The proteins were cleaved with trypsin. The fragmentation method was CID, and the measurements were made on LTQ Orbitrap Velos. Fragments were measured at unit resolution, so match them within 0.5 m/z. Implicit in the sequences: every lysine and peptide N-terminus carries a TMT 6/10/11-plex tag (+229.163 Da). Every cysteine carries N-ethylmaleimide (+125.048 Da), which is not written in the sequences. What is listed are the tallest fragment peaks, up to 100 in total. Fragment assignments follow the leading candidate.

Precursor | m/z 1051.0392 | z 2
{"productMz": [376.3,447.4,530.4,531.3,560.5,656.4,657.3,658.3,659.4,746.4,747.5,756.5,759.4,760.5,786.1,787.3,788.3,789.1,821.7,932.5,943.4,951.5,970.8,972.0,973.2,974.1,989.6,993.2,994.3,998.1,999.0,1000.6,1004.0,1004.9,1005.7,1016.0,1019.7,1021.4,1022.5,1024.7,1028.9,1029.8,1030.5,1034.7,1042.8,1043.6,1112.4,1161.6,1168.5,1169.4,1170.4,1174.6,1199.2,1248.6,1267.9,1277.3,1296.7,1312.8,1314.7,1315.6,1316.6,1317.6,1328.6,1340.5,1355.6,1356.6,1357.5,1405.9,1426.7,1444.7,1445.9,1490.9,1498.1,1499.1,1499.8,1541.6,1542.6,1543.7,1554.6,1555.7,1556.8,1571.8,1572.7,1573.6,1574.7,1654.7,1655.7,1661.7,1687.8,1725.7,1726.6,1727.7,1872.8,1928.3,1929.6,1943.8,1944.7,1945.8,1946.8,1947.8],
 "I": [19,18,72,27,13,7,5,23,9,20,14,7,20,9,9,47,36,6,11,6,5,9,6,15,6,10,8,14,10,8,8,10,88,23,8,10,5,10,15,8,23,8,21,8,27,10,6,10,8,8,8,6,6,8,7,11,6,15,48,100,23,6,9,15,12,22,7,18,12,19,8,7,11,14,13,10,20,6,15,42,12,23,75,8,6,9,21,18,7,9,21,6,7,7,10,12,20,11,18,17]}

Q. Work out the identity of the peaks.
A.
* 376.3 = y1 +K
* 447.4 = y2 +A
* 560.5 = y3 +L
* 746.4 = y4 +W
* 932.5 = y5 +W
* 989.6 = y6 +G
* 1314.7 = y8 +PC
* 1571.8 = y10 +QE
* 530.4 = b3 +AND
* 658.3 = b4 +Q
* 787.3 = b5 +E
* 1112.4 = b7 +PC
* 1355.6 = b9 +GW
* 1541.6 = b10 +W
* 1654.7 = b11 +L
* 1725.7 = b12 +A
* 1296.7 = y8-H2O
* 759.4 = a5
* 531.3 = b3 iso1
* 659.4 = b4 iso1

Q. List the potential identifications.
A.
#1 ANDQEPCGWWLAK [0.99]

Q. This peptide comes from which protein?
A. RNA-binding protein FXR1 (Fxr1, Q61584), residues 71 to 83.

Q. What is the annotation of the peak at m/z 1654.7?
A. The peak at m/z 1654.7 is b11: the first 11 residues (ANDQEPCGWWL), charge 1+.

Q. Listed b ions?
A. b3, b4, b5, b7, b9, b10, b11 and b12.